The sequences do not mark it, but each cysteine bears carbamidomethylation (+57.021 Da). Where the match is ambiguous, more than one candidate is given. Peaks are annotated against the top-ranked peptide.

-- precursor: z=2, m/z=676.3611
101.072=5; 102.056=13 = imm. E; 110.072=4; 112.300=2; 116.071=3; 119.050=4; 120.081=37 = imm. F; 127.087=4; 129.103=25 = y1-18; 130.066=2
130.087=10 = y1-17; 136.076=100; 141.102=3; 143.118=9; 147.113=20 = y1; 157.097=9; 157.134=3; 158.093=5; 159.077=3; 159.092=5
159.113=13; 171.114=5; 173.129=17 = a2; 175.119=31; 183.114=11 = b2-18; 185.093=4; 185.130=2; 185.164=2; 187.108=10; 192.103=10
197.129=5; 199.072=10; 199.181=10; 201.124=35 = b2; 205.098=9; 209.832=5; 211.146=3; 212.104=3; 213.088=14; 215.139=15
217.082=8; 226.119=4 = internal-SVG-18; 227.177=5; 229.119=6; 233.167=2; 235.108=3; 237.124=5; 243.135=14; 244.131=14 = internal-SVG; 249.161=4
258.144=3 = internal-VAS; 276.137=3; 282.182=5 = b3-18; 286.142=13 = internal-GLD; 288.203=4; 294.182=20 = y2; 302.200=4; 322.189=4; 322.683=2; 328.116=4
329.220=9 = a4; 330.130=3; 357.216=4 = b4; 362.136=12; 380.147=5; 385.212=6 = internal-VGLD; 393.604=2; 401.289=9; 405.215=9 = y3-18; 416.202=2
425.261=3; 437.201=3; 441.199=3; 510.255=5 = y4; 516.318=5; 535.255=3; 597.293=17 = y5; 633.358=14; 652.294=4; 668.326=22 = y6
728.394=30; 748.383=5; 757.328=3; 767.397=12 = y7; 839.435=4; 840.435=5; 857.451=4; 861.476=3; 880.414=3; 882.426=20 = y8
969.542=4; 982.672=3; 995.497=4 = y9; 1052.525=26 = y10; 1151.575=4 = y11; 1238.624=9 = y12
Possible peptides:
  ISVGLDVASSEFK - 0.99
Calculated monoisotopic mass: 1350.7031 Da; Error: +3.4 ppm; Backbone bonds with an ion: 11 of 12
Apparently also in the isolation window: ESYLQPDDILR (2+), giving y1 175.119, b2 217.082, y2 288.203, b3 380.147, y3 401.289, y4 516.318, y6 728.394, y8 969.542

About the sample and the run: In terms of species, the sample is from Phaeodactylum tricornutum. Conditions of this sample: strain: Pt1 CCMP2561; material: cells; time: 7 days. The enzyme used for digestion was trypsin. The mass spectrometer used was Q Exactive HF, with HCD as the fragmentation method.